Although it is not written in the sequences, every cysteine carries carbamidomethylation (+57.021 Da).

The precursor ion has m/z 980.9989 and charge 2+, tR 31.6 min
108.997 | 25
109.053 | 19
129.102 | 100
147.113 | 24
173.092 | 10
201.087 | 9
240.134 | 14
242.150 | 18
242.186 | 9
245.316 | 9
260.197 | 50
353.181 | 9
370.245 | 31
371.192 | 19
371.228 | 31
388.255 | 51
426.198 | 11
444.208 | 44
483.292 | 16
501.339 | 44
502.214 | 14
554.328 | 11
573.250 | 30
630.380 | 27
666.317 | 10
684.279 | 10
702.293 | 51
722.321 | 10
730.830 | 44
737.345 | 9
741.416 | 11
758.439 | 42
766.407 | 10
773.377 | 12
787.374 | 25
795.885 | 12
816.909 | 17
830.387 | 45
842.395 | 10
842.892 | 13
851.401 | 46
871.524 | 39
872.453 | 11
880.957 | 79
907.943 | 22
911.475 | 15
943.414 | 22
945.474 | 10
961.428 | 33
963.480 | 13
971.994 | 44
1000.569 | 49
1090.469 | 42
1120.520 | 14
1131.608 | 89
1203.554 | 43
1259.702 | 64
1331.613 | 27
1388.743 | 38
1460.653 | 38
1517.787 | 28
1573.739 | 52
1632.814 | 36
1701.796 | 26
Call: AQ[Deamidated]KDEEKMEIQEIQLK
How sure: 99%
Molecular formula: C83H141N21O31S | Calculated mass: 1959.9823 Da | Mass error: +0.5 ppm | Intensity explained: 90% | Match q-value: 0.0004 | Taxon: Homo sapiens | Observed mass: 1959.983 Da | Order taken from the database: none
Peak labels: 129.10 -> y1-H2O | 147.11 -> y1 | 173.09 -> a2 | 201.09 -> b2 | 242.15 -> internal IQ | 242.19 -> y2-H2O | 260.20 -> y2 | 353.18 -> internal EIQ-H2O | 370.25 -> y3-H2O | 371.19 -> internal EIQ | 371.23 -> y3-NH3 | 388.26 -> y3 | 426.20 -> b4-H2O | 444.21 -> b4 | 501.34 -> y4 | 502.21 -> internal Q[Deamidated]KDE | 573.25 -> b5 | 630.38 -> y5 | 666.32 -> b11²⁺ | 684.28 -> b6-H2O | 702.29 -> b6 | 722.32 -> b12-NH3²⁺ | 730.83 -> b12²⁺ | 741.42 -> y6-NH3 | 758.44 -> y6 | 787.37 -> b13²⁺ | 816.91 -> y13²⁺ | 830.39 -> b7 | 842.40 -> b14-H2O²⁺ | 842.89 -> b14-NH3²⁺ | 851.40 -> b14²⁺ | 871.52 -> y7 | 880.96 -> y14²⁺ | 907.94 -> b15²⁺ | 943.41 -> b8-H2O | 945.47 -> y15²⁺ | 961.43 -> b8 | 971.99 -> prec-H2O²⁺ | 1000.57 -> y8 | 1090.47 -> b9 | 1131.61 -> y9 | 1203.55 -> b10 | 1259.70 -> y10 | 1331.61 -> b11 | 1388.74 -> y11 | 1460.65 -> b12 | 1517.79 -> y12 | 1573.74 -> b13 | 1632.81 -> y13 | 1701.80 -> b14

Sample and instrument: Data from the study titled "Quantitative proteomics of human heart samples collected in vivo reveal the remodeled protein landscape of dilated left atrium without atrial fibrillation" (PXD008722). The sample originates from Homo sapiens. Recorded for this sample: material: right atrium biopsy; clinical group: mitral valve regurgitation; fraction: 5. Enzymatic digestion was performed using trypsin. Instrument: Q Exactive (fragmentation by HCD).